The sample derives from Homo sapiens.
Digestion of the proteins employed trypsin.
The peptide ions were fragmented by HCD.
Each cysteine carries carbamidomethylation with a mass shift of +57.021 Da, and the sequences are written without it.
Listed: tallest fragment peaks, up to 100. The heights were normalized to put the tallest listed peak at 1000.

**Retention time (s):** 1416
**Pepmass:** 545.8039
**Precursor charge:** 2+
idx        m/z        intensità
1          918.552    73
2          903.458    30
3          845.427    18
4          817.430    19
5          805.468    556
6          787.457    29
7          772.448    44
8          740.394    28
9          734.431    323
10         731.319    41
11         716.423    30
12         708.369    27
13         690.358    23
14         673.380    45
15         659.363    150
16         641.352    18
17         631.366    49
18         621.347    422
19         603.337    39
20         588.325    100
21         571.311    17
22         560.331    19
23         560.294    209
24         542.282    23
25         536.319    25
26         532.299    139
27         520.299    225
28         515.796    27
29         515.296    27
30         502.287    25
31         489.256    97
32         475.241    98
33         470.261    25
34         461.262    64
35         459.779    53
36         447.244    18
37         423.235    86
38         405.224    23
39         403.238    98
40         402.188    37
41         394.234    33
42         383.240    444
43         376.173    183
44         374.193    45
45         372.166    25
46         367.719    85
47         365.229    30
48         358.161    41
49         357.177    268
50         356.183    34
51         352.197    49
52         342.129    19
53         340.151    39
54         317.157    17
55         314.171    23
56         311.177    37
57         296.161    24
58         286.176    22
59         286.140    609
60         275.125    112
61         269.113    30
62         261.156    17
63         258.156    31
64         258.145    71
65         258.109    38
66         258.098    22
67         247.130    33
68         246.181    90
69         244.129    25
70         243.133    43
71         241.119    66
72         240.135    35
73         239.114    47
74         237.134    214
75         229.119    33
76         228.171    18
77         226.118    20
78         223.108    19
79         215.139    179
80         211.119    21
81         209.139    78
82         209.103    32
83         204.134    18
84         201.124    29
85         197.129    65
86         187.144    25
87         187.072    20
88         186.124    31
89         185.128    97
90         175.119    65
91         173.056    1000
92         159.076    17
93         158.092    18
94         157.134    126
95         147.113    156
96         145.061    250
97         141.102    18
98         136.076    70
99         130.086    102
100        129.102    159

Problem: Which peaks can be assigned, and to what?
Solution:
m/z 147.113: y1 +K
m/z 246.181: y2 +V
m/z 383.240: y3 +H
m/z 520.299: y4 +H
m/z 621.347: y5 +T
m/z 311.177: y5(2+)
m/z 734.431: y6 +I
m/z 367.719: y6(2+)
m/z 805.468: y7 +A
m/z 403.238: y7(2+)
m/z 918.552: y8 +I
m/z 459.779: y8(2+)
m/z 173.056: b1 +(+43.01)-E
m/z 286.140: b2 +I
m/z 357.177: b3 +A
m/z 470.261: b4 +I
m/z 571.311: b5 +T
m/z 708.369: b6 +H
m/z 845.427: b7 +H
m/z 129.102: y1-18
m/z 130.086: y1-17
m/z 228.171: y2-18
m/z 365.229: y3-18
m/z 502.287: y4-18
m/z 603.337: y5-18
m/z 716.423: y6-18
m/z 787.457: y7-18
m/z 394.234: y7-18(2+)
m/z 690.358: b6-18
m/z 145.061: a1
m/z 258.145: a2
m/z 817.430: a7
m/z 157.134: internal IA-28
m/z 185.128: internal IA
m/z 187.144: internal IT-28
m/z 197.129: internal IT-18
m/z 209.139: internal HV-28
m/z 211.119: internal TH-28
m/z 215.139: internal IT
m/z 237.134: internal HV
m/z 239.114: internal TH
m/z 247.130: internal HH-28
m/z 275.125: internal HH
m/z 286.176: internal AIT
m/z 352.197: internal ITH
m/z 358.161: internal THH-18
m/z 374.193: internal HHV
m/z 376.173: internal THH
m/z 423.235: internal AITH
m/z 475.241: internal THHV
m/z 489.256: internal ITHH

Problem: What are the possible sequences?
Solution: {"(+43.01)-EIAITHHVK": 0.99}